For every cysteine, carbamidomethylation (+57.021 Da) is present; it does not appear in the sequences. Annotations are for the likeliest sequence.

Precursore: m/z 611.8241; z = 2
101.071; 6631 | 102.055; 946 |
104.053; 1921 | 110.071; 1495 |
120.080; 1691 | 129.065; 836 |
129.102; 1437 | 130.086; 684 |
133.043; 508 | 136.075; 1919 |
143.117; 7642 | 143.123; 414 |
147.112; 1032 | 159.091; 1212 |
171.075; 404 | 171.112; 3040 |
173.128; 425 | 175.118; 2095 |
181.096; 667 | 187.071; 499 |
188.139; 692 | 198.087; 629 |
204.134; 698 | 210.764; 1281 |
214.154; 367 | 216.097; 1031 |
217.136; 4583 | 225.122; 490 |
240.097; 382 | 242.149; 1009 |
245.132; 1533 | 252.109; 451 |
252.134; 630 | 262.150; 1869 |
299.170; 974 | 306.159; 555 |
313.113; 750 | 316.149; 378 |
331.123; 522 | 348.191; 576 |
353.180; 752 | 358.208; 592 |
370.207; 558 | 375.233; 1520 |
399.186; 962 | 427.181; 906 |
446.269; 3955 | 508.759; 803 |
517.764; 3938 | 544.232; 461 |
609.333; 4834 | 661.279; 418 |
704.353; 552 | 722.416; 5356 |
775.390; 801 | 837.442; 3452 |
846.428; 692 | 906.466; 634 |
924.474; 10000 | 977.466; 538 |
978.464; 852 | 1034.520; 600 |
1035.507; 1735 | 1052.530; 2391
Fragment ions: 175.118 (y1 +R), 262.150 (y2 +S), 375.233 (y3 +L), 446.269 (y4 +A), 609.333 (y5 +Y), 722.416 (y6 +L), 837.442 (y7 +D), 924.474 (y8 +S), 1052.530 (y9 +Q), 171.112 (b2 +GL), 299.170 (b3 +Q), 358.208 (y3-NH3), 906.466 (y8-H2O), 1034.520 (y9-H2O), 1035.507 (y9-NH3), 517.764 (y9-H2O++), 143.117 (a2), 198.087 (internal-QS-H2O), 214.154 (internal-LQ-CO), 216.097 (internal-QS), 242.149 (internal-LQ), 313.113 (internal-QSD-H2O), 316.149 (internal-SDL), 331.123 (internal-QSD), 348.191 (internal-LYA), 101.071 (immonium Q), 136.075 (immonium Y)
Peptide candidates: {"GLQSDLYALSR": "near certain"}
Chemical formula: C53H87N15O18
Calculated monoisotopic mass: 1221.6354 Da
Cleavages seen: 9 of 10
Protein match: Aminopeptidase (LOC116307796, A0A6P8J852)
Residues: 614-624
Observed mass: 1221.634 Da
Order not fixed by the main ion series: G1-L2

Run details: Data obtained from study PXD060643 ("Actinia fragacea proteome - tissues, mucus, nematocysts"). The sample comes from Actinia fragacea. The sample: extract: SDT buffer protein extract, trypsin digest. The proteins had been digested by trypsin. Spectra from Q Exactive HF.